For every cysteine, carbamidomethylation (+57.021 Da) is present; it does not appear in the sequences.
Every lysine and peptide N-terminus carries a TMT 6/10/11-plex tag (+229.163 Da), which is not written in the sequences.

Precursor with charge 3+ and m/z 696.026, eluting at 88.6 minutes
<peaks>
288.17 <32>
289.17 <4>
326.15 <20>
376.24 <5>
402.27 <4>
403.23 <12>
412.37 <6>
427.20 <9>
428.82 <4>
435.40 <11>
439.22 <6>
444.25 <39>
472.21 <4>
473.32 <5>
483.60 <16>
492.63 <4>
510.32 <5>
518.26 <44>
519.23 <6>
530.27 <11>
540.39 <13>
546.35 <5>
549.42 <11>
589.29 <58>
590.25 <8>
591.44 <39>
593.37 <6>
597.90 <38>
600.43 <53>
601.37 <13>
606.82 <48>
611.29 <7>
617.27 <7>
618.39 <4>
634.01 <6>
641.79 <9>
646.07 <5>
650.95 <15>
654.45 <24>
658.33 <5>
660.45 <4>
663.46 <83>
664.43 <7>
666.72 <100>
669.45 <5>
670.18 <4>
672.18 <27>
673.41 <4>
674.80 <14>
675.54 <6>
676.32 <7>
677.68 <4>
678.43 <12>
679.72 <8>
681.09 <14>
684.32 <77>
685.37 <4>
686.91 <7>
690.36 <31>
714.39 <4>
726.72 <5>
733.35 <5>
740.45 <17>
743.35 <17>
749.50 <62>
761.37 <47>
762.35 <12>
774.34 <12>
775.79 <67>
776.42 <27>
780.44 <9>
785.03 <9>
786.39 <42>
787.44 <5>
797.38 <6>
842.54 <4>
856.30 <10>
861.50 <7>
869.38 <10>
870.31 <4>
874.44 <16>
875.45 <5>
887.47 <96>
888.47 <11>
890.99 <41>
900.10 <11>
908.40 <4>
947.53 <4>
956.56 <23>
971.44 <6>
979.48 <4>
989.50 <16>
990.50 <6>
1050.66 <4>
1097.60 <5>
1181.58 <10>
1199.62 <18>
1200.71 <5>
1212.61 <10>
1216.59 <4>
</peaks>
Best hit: NQEGQTPLDLATADDIR
Estimated confidence: confident, 99%
Competing matches: none
Intensity explained: 61%
Backbone bonds with an ion: 13 of 16
Protein: Poly [ADP-ribose] polymerase tankyrase-1 (TNKS, O95271)
Protein positions: 933-949
Peak annotations: 288.17: y2, 403.23: y3, 518.26: y4, 589.29: y5, 690.36: y6, 761.37: y7, 874.44: y8, 989.50: y9, 1199.62: y11, 600.43: y11++, 650.95: y12++, 472.21: b2, 658.33: b4, 786.39: b5, 887.47: b6, 1097.60: b8, 549.42: b8++, 1212.61: b9, 606.82: b9++, 663.46: b10++, 749.50: b12++, 785.03: b13++, 842.54: b14++, 900.10: b15++, 956.56: b16++, 971.44: y9-H2O, 1181.58: y11-H2O, 641.79: y12-H2O++, 869.38: b6-H2O, 540.39: b8-H2O++, 597.90: b9-H2O++, 654.45: b10-H2O++, 740.45: b12-H2O++, 890.99: b15-H2O++, 444.25: a2, 743.35: y14++ or y7-H2O, 519.23: y4 isotope, 590.25: y5 isotope, 762.35: y7 isotope, 787.44: b5 isotope, 870.31: b6-H2O isotope, 875.45: y8 isotope, 888.47: b6 isotope, 990.50: y9 isotope, 1200.71: y11 isotope

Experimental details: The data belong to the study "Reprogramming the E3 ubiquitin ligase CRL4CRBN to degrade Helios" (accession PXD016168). Source species: Homo sapiens. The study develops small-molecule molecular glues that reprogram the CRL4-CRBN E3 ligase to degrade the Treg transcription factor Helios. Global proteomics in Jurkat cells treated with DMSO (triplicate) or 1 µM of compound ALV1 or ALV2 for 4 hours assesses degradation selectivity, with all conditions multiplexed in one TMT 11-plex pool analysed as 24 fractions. Sample conditions: run type: fraction series; strain: Jurkat; material: cells; health: T-cell acute lymphoblastic leukemia cell line; time: 4 hours; tmt channels: vehicle (DMSO) x3, ALV1 1 µM, ALV2 1 µM; fraction: 6. Protease: trypsin. These are CID spectra acquired on Orbitrap Fusion Lumos. Fragment m/z values are accurate only to about 0.5.